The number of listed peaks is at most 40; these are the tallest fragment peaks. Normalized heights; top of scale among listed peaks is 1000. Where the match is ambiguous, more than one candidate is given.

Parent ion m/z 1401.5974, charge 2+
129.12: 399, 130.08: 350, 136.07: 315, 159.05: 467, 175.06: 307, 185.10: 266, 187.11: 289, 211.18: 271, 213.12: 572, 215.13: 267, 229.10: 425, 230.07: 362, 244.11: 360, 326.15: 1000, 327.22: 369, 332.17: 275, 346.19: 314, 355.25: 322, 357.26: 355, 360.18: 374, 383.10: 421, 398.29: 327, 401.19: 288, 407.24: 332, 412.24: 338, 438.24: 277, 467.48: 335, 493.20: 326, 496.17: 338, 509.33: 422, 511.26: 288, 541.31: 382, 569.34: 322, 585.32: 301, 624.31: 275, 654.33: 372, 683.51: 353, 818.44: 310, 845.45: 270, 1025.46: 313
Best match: LPDIGWYAPDGSEMTDEDWDAGYAK, 0.90
Molecular formula: C125H172N28O44S
Calculated mass: 2801.1803 Da
Mass error: -0.0 ppm
Share of listed intensity explained: 28%
Cleavages seen: 7 of 24
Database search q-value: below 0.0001
Species: Mycolicibacterium smegmatis
Residues whose order the peaks leave open: L1-P2, I4-G5, W6-Y7, A8-W19, G22-K25
Assigned peaks: 129.12 [y(1)-H2O], 136.07 [Imm-Y], 159.05 [Imm-W], 211.18 [b(2)], 326.15 [b(3)], 438.24 [y(4)], 496.17 [b(5)], 509.33 [y(5)], 624.31 [y(6)], 845.45 [b(7)]

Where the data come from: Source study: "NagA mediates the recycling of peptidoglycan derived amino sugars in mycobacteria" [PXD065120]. Organism of origin: Mycolicibacterium smegmatis. Recorded for this sample: material: whole cells; medium: Middlebrook 7H9; time: mid-exponential phase (OD600 0.8); genotype: wild type. Proteins were subjected to digestion with trypsin. Instrument for these spectra: Orbitrap Fusion. The fragment scans are low resolution (about ±0.5 m/z).